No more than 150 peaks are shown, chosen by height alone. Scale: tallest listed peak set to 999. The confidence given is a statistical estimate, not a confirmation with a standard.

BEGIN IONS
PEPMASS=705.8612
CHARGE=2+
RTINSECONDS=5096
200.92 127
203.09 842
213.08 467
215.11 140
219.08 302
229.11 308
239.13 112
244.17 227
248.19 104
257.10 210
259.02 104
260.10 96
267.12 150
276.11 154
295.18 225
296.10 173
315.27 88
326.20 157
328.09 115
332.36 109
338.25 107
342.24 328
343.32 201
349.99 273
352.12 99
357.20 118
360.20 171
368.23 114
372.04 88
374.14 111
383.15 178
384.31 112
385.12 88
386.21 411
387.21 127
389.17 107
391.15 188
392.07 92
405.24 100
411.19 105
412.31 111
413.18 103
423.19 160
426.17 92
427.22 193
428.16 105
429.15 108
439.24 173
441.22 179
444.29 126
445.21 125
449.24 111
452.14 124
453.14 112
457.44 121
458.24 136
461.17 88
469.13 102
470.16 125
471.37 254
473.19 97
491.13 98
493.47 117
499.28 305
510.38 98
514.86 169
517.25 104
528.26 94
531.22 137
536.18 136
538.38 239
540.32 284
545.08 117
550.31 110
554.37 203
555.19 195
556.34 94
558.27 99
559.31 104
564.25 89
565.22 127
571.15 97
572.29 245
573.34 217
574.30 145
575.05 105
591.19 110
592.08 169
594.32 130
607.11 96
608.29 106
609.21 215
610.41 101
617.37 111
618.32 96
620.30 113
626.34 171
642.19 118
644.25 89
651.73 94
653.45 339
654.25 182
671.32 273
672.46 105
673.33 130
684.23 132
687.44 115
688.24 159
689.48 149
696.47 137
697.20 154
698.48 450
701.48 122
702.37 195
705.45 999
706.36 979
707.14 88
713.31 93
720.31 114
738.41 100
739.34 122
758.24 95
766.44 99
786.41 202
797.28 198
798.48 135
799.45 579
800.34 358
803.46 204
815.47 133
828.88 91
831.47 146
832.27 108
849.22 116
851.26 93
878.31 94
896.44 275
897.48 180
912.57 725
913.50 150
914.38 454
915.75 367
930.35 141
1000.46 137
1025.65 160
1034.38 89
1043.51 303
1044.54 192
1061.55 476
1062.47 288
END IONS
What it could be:
* IVEETVDQFFAL	almost certain, 99%
Elemental formula: C66H99N13O21 | Precursor mass error: -0.0 ppm | Peptide ends: one end was not made by the enzyme
Interpreted peaks:
203.09 y2
213.08 b2
342.24 b3
572.29 b5
608.29 y5-NH3
671.32 b6
672.46 b6 isotope
786.41 b7
896.44 b8-H2O
897.48 b8-H2O isotope
914.38 b8
1043.51 b9-H2O
1044.54 b9-H2O isotope
1061.55 b9
1062.47 b9 isotope

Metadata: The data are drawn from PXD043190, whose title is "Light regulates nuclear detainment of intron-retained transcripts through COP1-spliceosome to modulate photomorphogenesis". The sample material stems from Arabidopsis thaliana. Experimental condition: genotype: DCS6 overexpression (YFP tag); treatment: immunoprecipitation bait DCS6 (YFP tag). Protease: trypsin. Fragmentation by HCD; spectra measured on Orbitrap Fusion. Fragment masses are of low resolution, good to about 0.5 m/z.